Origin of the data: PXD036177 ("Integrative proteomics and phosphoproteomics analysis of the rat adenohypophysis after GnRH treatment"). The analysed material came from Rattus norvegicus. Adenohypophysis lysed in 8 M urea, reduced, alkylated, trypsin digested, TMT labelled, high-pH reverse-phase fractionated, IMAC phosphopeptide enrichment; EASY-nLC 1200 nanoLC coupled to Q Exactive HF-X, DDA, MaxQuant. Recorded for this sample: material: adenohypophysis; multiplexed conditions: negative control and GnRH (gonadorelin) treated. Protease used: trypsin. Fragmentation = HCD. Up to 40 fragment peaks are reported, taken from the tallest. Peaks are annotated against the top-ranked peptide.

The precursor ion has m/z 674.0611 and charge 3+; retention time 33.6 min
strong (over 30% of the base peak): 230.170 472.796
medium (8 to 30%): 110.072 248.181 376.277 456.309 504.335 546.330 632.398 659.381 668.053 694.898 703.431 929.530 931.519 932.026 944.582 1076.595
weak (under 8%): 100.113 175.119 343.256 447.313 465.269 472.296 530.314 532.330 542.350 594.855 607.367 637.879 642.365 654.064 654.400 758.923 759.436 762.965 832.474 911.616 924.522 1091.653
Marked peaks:
376.277,y1
504.335,y2
632.398,y3
703.431,y4
832.474,y5
929.530,y6
465.269,y6^2
1076.595,y7
944.582,b4
472.796,b4^2
1091.653,b5
546.330,b5^2
594.855,b6^2
659.381,b7^2
694.898,b8^2
758.923,b9^2
668.053,precursor-H2O^3
230.170,tag ion
Sequence: (tmt)-EK(tmt)LDFPEAQQK(tmt) (very high, 98%)
Chemical formula: C83[13C]12H153N18[15N]3O26
Error: +0.3 ppm
Explained intensity: 69%
Bond coverage: 7 of 10
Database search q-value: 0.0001
Measured neutral mass: 2019.161 Da